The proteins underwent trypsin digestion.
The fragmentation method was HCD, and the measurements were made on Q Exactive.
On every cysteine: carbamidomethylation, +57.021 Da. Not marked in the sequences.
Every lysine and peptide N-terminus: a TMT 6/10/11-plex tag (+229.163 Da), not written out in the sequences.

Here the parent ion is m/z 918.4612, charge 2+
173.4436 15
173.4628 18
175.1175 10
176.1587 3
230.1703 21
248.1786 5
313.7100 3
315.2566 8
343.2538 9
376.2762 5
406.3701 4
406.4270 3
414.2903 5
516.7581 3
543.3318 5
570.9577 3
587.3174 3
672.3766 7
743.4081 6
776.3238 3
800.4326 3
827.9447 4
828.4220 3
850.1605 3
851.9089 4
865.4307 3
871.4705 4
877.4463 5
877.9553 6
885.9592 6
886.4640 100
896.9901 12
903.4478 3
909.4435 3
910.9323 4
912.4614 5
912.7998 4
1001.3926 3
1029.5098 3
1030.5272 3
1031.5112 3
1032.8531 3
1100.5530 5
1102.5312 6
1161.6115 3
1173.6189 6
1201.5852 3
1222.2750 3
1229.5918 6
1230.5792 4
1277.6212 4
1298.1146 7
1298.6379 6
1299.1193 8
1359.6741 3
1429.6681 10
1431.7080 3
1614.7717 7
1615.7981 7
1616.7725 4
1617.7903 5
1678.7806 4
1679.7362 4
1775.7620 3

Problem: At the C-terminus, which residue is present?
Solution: R, arginine.

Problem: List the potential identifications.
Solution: IAEEAGACAVM(ox)ALER 99%

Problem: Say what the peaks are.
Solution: 175.1175 is y1; 230.1703 is whole tag; 315.2566 is a1; 343.2538 is b1; 414.2903 is b2; 543.3318 is b3; 672.3766 is b4; 743.4081 is b5; 800.4326 is b6; 871.4705 is b7; 886.4640 is parent-CH4SO++; 909.4435 is parent-H2O++; 1029.5098 is y10-CH4SO; 1031.5112 is b8; 1100.5530 is y11-CH4SO; 1102.5312 is b9; 1201.5852 is b10; 1229.5918 is y12-CH4SO; 1429.6681 is y14-CH4SO

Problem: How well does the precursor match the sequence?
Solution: By calculation the m/z is 918.4633, which means an error of -2.3 ppm.

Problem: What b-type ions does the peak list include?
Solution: b1, b2, b3, b4, b5, b6, b7, b8, b9 and b10.